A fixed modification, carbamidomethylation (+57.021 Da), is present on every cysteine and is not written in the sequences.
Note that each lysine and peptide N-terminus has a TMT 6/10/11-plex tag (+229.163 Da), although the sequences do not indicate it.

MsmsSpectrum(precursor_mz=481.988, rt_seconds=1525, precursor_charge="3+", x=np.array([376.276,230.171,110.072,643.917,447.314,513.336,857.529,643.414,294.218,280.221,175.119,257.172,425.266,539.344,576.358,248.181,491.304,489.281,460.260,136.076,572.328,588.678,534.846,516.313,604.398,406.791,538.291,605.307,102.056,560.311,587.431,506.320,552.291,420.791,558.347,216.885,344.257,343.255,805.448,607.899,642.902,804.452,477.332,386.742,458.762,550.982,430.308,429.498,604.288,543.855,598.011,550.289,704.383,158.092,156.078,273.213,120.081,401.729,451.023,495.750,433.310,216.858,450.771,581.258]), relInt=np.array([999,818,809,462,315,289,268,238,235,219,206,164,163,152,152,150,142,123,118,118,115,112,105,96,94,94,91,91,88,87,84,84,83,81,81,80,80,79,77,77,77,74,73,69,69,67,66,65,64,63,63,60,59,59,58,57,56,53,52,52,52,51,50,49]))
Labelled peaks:
y1 376.276
y2 491.304
y6 857.529
b1 587.431
b1++ 294.218
b4++ 420.791
b5++ 477.332
b6++ 534.846
intact tag 230.171
Call: KPGVIDK
Confidence in the match: 95%
PTMs: only the fixed ones | Molecular formula: C58[13C]12H121N12[15N]3O16 | Theoretical neutral mass: 1442.9429 Da | Intensity explained: 30% | Bonds covered: 4 of 6 | Species: Rattus norvegicus | Order taken from the database: P2-V4

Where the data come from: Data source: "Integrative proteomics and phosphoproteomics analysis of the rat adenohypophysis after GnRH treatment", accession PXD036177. organism=Rattus norvegicus. Sample details: material: adenohypophysis; multiplexed conditions: negative control and GnRH (gonadorelin) treated. Proteolysis was carried out with trypsin. Instrument used: Q Exactive HF. Fragmentation used: HCD.